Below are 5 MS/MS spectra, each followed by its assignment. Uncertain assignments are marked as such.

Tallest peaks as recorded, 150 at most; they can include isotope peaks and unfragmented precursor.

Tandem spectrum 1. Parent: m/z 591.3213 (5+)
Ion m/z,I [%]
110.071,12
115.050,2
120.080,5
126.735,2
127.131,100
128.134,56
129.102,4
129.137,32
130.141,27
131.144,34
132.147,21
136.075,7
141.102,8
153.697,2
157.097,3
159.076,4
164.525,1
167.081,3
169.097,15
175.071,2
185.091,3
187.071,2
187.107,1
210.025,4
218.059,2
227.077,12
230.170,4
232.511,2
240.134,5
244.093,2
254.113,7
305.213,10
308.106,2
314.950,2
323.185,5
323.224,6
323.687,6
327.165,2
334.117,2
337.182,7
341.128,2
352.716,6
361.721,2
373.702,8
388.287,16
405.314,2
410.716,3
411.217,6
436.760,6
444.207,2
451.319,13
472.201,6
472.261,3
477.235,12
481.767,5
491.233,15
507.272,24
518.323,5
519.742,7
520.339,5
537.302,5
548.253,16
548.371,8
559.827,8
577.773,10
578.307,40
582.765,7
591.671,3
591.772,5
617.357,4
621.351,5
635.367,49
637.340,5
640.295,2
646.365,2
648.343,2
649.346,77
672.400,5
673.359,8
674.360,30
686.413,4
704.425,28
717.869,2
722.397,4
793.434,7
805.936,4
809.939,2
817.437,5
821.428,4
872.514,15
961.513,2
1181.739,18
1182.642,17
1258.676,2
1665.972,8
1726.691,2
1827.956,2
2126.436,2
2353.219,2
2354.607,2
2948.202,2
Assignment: [+304.2071]-SDAAPAASDSK[+304.2071]PSSAEPAPSS[-18.0106]K[+304.2071]
Conf.: 0.35
Annotation: {"127.131": "reporter ion", "128.134": "reporter ion", "129.137": "reporter ion", "130.141": "reporter ion", "131.144": "reporter ion", "132.147": "reporter ion", "240.134": "internal AAP", "254.113": "internal PSS[-18.0106]", "305.213": "intact tag", "327.165": "internal PAAS", "352.716": "y4++", "436.760": "y6++", "451.319": "y1", "472.201": "internal PSSAE", "507.272": "b2", "520.339": "y2", "578.307": "b3", "617.357": "internal DSK[+304.2071]-H2O", "621.351": "a4", "635.367": "internal DSK[+304.2071]", "649.346": "b4", "686.413": "y4-H2O", "704.425": "y4", "722.397": "internal SDSK[+304.2071]", "817.437": "b6", "872.514": "y6"}

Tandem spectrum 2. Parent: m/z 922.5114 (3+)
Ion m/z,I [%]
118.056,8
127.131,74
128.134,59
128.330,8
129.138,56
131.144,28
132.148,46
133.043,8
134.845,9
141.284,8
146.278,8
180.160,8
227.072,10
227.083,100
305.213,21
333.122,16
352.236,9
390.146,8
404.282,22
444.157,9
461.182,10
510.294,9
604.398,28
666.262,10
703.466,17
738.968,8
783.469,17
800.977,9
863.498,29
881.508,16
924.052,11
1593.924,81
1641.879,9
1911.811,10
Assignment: [+304.2071]-VLSVC[+57.0215]PSNK[+304.2071]PAIVEAGGM[+15.9949]QAL
Conf.: 0.90
Modified residues: a TMTpro tag on the N-terminus, carbamidomethylation on C5, a TMTpro tag on K9 and oxidation on M18; Calculated mass: 2764.5113 Da; Precursor error: +0.4 ppm; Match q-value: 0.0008; Peptide ends: one end was not made by the enzyme; Residues whose order the peaks leave open: L2-S3, P6-K9, P10-A11, I12-L21
Annotation: {"127.131": "reporter ion", "128.134": "reporter ion", "129.138": "reporter ion", "131.144": "reporter ion", "132.148": "reporter ion", "133.043": "Imm-C(cam)", "305.213": "intact tag", "333.122": "internal GM[+15.9949]Q", "390.146": "internal GGM[+15.9949]Q", "404.282": "b1", "510.294": "internal PAIVE", "604.398": "b3", "703.466": "b4", "863.498": "b5", "881.508": "b11++", "1593.924": "b9"}

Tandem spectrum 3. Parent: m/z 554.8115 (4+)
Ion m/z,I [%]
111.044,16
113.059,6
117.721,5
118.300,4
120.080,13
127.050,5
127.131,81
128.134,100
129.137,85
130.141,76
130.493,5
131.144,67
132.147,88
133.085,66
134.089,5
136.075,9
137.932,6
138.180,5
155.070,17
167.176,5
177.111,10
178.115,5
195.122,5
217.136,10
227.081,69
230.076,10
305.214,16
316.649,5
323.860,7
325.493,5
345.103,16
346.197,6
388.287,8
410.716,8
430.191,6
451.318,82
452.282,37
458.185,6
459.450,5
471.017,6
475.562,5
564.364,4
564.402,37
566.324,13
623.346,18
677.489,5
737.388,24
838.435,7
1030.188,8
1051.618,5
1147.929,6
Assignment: [+304.2071]-FNGNTLDNDIMLIK[+304.2071]
Conf.: 0.99
Modified residues: a TMTpro tag on the N-terminus and a TMTpro tag on K14; Calculated mass: 2215.2168 Da; Precursor error: +0.0 ppm; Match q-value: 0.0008; Peptide ends: one end was not made by the enzyme; Residues whose order the peaks leave open: L6-M11
Annotation: {"120.080": "Imm-F", "127.131": "reporter ion", "128.134": "reporter ion", "129.137": "reporter ion", "130.141": "reporter ion", "131.144": "reporter ion", "132.147": "reporter ion", "230.076": "internal DN", "305.214": "intact tag", "345.103": "internal DND", "451.318": "y1", "452.282": "b1", "458.185": "internal LDND", "564.402": "y2", "566.324": "b2", "623.346": "b3", "677.489": "y3", "737.388": "b4", "838.435": "b5"}

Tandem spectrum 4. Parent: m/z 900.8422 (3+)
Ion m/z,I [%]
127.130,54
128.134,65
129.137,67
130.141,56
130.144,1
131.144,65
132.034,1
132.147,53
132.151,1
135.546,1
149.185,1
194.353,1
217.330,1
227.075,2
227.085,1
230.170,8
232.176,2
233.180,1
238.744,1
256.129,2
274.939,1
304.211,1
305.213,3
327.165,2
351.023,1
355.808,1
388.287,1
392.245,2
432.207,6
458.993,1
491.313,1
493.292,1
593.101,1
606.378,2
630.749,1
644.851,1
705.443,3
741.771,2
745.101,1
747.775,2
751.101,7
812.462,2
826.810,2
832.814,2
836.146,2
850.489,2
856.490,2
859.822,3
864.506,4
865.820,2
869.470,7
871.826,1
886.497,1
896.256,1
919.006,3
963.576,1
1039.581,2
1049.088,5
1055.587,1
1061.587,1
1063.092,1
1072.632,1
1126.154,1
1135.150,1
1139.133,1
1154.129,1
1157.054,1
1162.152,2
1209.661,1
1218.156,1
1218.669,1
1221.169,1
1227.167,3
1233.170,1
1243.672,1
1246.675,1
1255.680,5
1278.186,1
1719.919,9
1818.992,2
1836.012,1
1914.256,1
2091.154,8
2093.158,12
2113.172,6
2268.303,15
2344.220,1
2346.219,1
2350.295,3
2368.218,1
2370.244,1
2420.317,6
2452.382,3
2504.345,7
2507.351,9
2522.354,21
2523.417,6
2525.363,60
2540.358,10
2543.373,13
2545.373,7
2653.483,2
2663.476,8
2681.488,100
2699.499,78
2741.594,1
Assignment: not identified

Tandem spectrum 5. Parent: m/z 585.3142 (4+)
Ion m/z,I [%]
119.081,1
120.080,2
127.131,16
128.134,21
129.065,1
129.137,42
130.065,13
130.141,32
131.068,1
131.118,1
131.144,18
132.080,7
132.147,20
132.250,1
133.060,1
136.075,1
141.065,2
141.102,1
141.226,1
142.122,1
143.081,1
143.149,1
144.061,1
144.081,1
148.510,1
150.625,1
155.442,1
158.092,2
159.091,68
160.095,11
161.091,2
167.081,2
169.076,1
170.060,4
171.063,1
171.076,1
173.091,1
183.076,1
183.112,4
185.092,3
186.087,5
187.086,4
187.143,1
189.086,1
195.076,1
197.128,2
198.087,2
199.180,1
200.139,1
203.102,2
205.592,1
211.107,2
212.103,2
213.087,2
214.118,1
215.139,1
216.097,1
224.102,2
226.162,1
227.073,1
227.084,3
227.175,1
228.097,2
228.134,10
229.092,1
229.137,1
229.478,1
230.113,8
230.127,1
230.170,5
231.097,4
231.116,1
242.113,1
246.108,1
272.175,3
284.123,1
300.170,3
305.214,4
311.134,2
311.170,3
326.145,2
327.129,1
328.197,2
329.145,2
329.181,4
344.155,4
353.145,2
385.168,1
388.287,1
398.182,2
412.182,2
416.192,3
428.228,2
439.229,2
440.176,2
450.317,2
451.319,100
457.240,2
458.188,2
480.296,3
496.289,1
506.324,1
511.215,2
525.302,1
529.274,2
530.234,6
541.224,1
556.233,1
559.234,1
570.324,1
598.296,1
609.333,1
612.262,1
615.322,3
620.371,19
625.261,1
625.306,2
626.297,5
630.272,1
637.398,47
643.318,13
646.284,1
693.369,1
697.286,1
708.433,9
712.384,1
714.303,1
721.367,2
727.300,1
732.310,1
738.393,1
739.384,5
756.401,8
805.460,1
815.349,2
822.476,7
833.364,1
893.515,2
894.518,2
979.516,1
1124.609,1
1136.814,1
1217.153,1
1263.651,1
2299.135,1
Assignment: INTQWLLTSGTTEANAWK[+304.2071]
Conf.: 0.99
Modified residues: a TMTpro tag on K18; Calculated mass: 2337.2290 Da; Precursor error: -0.5 ppm; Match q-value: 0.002; Residues whose order the peaks leave open: I1-N2, L7-E13
Annotation: {"127.131": "reporter ion", "128.134": "reporter ion", "129.137": "reporter ion", "130.141": "reporter ion", "131.144": "reporter ion", "132.147": "reporter ion", "158.092": "internal AN-CO", "159.091": "Imm-W", "160.095": "Imm-W M+1", "161.091": "internal TS-CO", "171.076": "internal TS-H2O", "185.092": "internal TT-H2O", "186.087": "internal AN", "187.143": "internal LT-CO", "189.086": "internal TS", "197.128": "internal LT-H2O", "198.087": "internal NT-H2O", "199.180": "internal LL-CO", "200.139": "a2", "203.102": "internal TT", "211.107": "b2-NH3", "212.103": "internal TQ-H2O", "213.087": "internal TE-H2O", "215.139": "internal LT", "216.097": "internal NT", "226.162": "y1++", "227.175": "internal LL", "228.097": "internal TSG-H2O", "228.134": "b2", "229.137": "b2 M+1", "230.113": "internal TQ", "231.097": "internal TE", "246.108": "internal TSG", "272.175": "internal WL-CO", "300.170": "internal WL", "305.214": "intact tag", "311.170": "b3-H2O", "326.145": "internal NTQ-H2O", "329.181": "b3", "344.155": "internal NTQ", "398.182": "internal TQW-H2O", "416.192": "internal TQW", "428.228": "internal QWL", "439.229": "b4-H2O", "451.319": "y1", "457.240": "b4", "529.274": "internal TQWL", "530.234": "internal NTQW", "615.322": "a5", "620.371": "y2-NH3", "625.306": "b5-H2O", "626.297": "b5-NH3", "637.398": "y2", "643.318": "b5", "708.433": "y3", "738.393": "b6-H2O", "756.401": "b6", "822.476": "y4", "893.515": "y5", "1263.651": "y9-H2O"}

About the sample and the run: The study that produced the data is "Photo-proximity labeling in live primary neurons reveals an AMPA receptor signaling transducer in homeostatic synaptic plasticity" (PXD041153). This sample is of Rattus norvegicus origin. Digestion of the proteins employed trypsin. Instrument of acquisition: Orbitrap Exploris 480. Processing: isotope clusters collapsed and converted to charge 1; other peaks left as measured.